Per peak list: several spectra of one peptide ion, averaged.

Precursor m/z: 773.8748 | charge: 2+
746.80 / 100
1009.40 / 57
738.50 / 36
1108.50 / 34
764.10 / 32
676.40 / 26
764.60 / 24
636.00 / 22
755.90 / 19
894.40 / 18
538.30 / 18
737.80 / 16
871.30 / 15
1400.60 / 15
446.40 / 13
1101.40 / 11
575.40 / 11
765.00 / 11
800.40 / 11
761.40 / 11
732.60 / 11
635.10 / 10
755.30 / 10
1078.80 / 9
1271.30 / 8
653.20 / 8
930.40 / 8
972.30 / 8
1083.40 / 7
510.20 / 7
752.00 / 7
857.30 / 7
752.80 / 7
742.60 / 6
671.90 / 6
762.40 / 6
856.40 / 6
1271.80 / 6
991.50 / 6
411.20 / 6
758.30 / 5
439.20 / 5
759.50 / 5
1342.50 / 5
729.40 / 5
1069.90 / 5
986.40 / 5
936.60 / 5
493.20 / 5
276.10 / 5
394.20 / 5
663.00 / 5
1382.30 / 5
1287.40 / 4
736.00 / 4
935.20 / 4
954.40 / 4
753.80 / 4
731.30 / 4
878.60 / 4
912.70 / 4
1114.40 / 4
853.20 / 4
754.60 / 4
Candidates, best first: {"GFAYVDFATEDALK": "99%"}
Formula: C72H103N15O23 | Calculated mass: 1545.7351 Da | Bonds covered: 11 of 13 | Protein's organism: Schizosaccharomyces pombe
Peak assignments: 1009.40 is y9, 1108.50 is y10, 676.40 is y6, 764.60 is prec-H2O++, 894.40 is y8, 538.30 is b5, 871.30 is b8, 1400.60 is b13, 446.40 is y4, 1101.40 is b10, 575.40 is y5, 800.40 is b7, 635.10 is b6-H2O, 1271.30 is y11, 653.20 is b6, 972.30 is b9, 1083.40 is b10-H2O, 510.20 is a5, 671.90 is y12++, 991.50 is y9-H2O, 411.20 is a4, 439.20 is b4, 1342.50 is y12, 729.40 is y7-H2O, 276.10 is b3, 1287.40 is b12, 954.40 is b9-H2O, 853.20 is b8-H2O

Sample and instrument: This one is from Schizosaccharomyces pombe. The fragmentation method was CID. MS2 resolution: low (0.5 m/z tolerance).